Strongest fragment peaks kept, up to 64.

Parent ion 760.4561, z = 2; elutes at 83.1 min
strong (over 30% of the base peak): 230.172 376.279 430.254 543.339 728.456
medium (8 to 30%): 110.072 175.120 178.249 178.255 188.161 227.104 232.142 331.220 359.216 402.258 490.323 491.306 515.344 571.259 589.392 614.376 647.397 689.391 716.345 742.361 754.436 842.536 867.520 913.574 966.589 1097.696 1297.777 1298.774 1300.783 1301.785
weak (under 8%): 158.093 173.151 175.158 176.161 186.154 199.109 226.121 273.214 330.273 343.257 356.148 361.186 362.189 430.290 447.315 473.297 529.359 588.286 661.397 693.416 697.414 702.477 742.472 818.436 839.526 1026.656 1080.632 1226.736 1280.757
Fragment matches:
230.172: tag ion
331.220: a(1)
359.216: b(1)
376.279: y(1)
402.258: a(2)
430.254: b(2)
473.297: y(2)-NH3
490.323: y(2)
515.344: a(3)
543.339: b(3)
589.392: y(3)
614.376: b(4)
697.414: b(5)-CH4SO
702.477: y(4)
728.456: precursor-CH4SO^2+
742.472: y(5)-NH3
754.436: b(6)-CH4SO
818.436: b(6)
842.536: y(6)-CH4SO
867.520: b(7)-CH4SO
913.574: y(7)-CH4SO
966.589: b(8)-CH4SO
1026.656: y(8)-CH4SO
1080.632: b(9)-CH4SO
1097.696: y(9)-CH4SO
Peptide call: (+229.16)-EALAM(+15.99)GLVNK(+229.16) (0.99)
Modifications: a TMT 6/10/11-plex tag on the N-terminus, oxidation on M5 and a TMT 6/10/11-plex tag on K10 | Chemical formula: C61[13C]8H120N14[15N]2O19S | Mass error: +8.6 ppm | Residues whose order the peaks leave open: M5-G6

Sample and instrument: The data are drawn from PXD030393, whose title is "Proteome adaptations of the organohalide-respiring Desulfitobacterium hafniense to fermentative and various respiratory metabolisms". The sample was taken from Desulfitobacterium hafniense DCB-2. Sample conditions: strain: DCB-2; material: cells; extract: OFF-Gel peptide fraction; fraction: 02. Protease for the digest: trypsin. Instrument and fragmentation method: Orbitrap Fusion Lumos, HCD.